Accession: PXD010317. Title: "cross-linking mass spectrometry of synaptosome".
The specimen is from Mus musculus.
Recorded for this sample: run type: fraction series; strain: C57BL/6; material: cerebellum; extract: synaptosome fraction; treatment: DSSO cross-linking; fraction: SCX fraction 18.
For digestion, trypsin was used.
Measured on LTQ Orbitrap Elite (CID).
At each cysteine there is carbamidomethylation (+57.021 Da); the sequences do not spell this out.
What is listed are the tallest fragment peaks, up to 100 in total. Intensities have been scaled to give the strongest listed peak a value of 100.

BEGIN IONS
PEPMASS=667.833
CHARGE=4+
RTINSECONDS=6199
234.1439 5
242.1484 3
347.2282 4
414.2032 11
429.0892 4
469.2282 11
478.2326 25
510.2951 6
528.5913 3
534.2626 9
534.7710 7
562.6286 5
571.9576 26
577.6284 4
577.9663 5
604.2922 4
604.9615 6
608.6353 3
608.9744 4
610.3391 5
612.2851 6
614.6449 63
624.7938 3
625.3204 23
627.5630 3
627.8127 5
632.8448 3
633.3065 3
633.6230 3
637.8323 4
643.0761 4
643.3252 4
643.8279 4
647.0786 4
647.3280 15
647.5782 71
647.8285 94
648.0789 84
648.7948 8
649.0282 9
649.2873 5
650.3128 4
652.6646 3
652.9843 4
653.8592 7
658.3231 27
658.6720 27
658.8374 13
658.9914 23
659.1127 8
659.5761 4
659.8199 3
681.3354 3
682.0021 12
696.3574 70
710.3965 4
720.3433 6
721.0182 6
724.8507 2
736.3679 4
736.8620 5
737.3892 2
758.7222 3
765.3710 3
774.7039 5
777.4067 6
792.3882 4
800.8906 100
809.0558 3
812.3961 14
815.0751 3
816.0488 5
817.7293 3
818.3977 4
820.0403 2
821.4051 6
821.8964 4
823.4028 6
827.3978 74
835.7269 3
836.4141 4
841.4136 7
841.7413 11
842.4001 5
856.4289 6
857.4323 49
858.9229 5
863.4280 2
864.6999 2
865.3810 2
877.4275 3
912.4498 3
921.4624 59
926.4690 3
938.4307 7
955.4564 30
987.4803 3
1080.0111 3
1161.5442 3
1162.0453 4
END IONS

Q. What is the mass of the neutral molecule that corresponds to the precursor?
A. 2667.303 Da, i.e. (m/z − 1.00728) × 4.

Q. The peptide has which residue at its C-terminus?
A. It is lysine (K).

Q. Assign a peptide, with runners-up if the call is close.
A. SLANGPSHPRLDPEEIQMADYISK
Estimated probability: 0.99

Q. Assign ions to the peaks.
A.
234.1439 → y2
242.1484 → internal IQ
347.2282 → y3
414.2032 → y7²⁺
469.2282 → y8-H2O²⁺
478.2326 → y8²⁺
510.2951 → y4
534.2626 → b15³⁺
534.7710 → y9²⁺
571.9576 → b16³⁺
614.6449 → b17³⁺
625.3204 → y5
658.3231 → b18³⁺
681.3354 → y17³⁺
682.0021 → b19³⁺
696.3574 → y6
720.3433 → b20³⁺
736.3679 → b14²⁺
774.7039 → b21³⁺
800.8906 → b15²⁺
812.3961 → b22³⁺
823.4028 → y22³⁺
827.3978 → y7
841.4136 → b23³⁺
841.7413 → b23³⁺ M+1
857.4323 → b16²⁺
912.4498 → b17-H2O²⁺
921.4624 → b17²⁺
938.4307 → y8-NH3
955.4564 → y8
1080.0111 → b20²⁺
1161.5442 → b21²⁺
1162.0453 → b21²⁺ M+1

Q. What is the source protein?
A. Pro-neuregulin-2, membrane-bound isoform (Nrg2, P56974), residues 363 to 386.

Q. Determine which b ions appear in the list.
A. b14, b15, b16, b17, b18, b19, b20, b21, b22 and b23.